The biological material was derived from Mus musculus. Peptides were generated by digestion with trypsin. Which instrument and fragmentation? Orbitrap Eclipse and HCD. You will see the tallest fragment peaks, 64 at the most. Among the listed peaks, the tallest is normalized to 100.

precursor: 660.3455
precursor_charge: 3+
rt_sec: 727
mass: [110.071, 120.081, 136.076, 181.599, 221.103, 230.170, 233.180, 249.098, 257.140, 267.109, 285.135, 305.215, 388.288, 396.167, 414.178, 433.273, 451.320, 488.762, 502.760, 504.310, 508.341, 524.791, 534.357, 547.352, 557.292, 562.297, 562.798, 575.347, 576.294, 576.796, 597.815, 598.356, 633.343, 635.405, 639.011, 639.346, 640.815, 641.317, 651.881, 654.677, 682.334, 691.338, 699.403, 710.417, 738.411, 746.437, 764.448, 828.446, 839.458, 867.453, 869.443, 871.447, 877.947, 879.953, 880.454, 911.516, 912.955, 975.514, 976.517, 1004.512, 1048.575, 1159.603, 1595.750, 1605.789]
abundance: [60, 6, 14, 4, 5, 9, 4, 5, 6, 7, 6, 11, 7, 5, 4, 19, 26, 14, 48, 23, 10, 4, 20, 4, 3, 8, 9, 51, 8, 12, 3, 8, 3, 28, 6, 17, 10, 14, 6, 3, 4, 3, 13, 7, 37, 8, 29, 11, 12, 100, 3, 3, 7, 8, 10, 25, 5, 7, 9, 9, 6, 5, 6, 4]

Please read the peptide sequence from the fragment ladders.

The precursor has m/z 660.3455 and charge 3+, which gives a neutral mass of 1978.015 Da.

y ladder (C-terminus first), start = water + proton (19.018):
y1 451.320: +432.302 = K(+304.21)
y2 598.356: +147.036 = M(+15.99)
y3 699.403: +101.047 = T
y4 828.446: +129.043 = E
y5 975.514: +147.068 = F
Last y ion to MH+: 1003.51 = a gap, left open

The b series is read from the N-terminus and starts from a proton (1.007):
b1 433.273: +432.266 = Q with the terminal +304.21
b2 504.310: +71.037 = A
b3 575.347: +71.037 = A
b4 738.411: +163.064 = Y
b5 867.453: +129.042 = E
b6 1004.512: +137.059 = H

It matches [+304.2071]-QAAYEHFETM[+15.9949]K[+304.2071], which is 1978.012 Da by calculation.

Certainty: 0.99
Assigned peaks:
- 451.320: y1
- 598.356: y2
- 699.403: y3
- 828.446: y4
- 975.514: y5
- 433.273: b1
- 504.310: b2
- 575.347: b3
- 738.411: b4
- 867.453: b5
- 1004.512: b6
- 502.760: b6^2+
- 576.294: b7^2+
- 640.815: b8^2+
- 691.338: b9^2+
- 534.357: y2-CH4SO
- 635.405: y3-CH4SO
- 764.448: y4-CH4SO
- 911.516: y5-CH4SO
- 1048.575: y6-CH4SO
- 682.334: b9-H2O^2+
- 547.352: a3
- 710.417: a4
- 839.458: a5
- 976.517: a6
- 639.011: prec-CH4SO^3+
- 249.098: internal EH-H2O
- 257.140: internal HF-CO
- 267.109: internal EH
- 285.135: internal HF
- 396.167: internal EHF-H2O
- 414.178: internal EHF
- 110.071: imm. H
- 120.081: imm. F
- 136.076: imm. Y
- 305.215: intact tag
- 576.796: b7^2+ M+1
- 641.317: b8^2+ M+1